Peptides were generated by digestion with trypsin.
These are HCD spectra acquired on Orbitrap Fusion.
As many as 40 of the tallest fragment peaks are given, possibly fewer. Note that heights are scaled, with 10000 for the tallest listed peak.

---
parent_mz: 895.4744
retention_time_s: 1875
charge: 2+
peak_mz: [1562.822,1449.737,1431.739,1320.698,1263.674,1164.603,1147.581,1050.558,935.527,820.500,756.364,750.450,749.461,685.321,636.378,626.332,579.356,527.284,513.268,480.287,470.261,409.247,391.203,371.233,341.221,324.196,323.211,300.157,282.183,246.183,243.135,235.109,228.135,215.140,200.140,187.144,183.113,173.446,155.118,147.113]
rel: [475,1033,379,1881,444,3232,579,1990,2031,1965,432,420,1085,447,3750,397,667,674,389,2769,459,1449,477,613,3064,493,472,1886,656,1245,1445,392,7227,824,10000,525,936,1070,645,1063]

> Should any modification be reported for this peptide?
Yes, it is modified: deamidation on N8.

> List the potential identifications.
NILEGVNN[Deamidated]DAIGVAYVK (confidence 98%)

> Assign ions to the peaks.
147.113	y1
200.140	a2
215.140	int LE-CO
228.135	b2
235.109	int AY
243.135	int LE
246.183	y2
300.157	int LEG
323.211	b3-H2O
324.196	b3-NH3
341.221	b3
391.203	int GVAY
409.247	y3
470.261	b4
480.287	y4
527.284	b5
579.356	y5
636.378	y6
749.461	y7
820.500	y8
935.527	y9
1050.558	y10
1147.581	y11-NH3
1164.603	y11
1263.674	y12
1320.698	y13
1431.739	y14-H2O
1449.737	y14
1562.822	y15

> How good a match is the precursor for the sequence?
Taking 895.4702 as the calculated m/z, the error equals +4.7 ppm.

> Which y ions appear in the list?
y1, y2, y3, y4, y5, y6, y7, y8, y9, y10, y11, y12, y13, y14 and y15.